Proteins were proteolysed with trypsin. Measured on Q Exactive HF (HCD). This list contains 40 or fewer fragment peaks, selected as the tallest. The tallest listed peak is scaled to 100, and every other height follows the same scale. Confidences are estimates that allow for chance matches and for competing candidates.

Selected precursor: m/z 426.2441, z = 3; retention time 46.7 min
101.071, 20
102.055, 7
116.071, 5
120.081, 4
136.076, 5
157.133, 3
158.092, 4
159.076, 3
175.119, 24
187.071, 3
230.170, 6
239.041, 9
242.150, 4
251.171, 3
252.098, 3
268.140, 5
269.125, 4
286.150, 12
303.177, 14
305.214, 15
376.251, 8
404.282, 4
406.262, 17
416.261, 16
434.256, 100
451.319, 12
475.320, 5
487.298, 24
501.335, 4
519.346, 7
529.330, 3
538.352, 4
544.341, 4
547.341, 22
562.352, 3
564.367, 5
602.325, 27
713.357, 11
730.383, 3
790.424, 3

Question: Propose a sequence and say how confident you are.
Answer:
* [TMTpro]-EIQDALQR | 0.99

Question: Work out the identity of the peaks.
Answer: Q immonium at 101.071; E immonium at 102.055; y1-NH3 at 158.092; int. DA-CO at 159.076; y1 at 175.119; int. DA at 187.071; int. IQ at 242.150; y2-NH3 at 286.150; y2 at 303.177; cleaved tag at 305.214; a1 at 406.262; y3 at 416.261; b1 at 434.256; y4 at 487.298; a2 at 519.346; b2-H2O at 529.330; b2 at 547.341; y5 at 602.325; y6-NH3 at 713.357; y6 at 730.383; b4 at 790.424

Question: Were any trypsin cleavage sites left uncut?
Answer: The peptide contains none.

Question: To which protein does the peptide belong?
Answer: V-type proton ATPase subunit a3 (VHA-a3, Q8W4S4), residues 355 to 362; the same sequence is also encoded elsewhere (other genes: 3).

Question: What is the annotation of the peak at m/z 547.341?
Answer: Ion: b2. m/z: 547.341. Corresponds to the first 2 residues (EI), charge 1+.

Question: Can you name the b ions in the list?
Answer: b1, b2 and b4.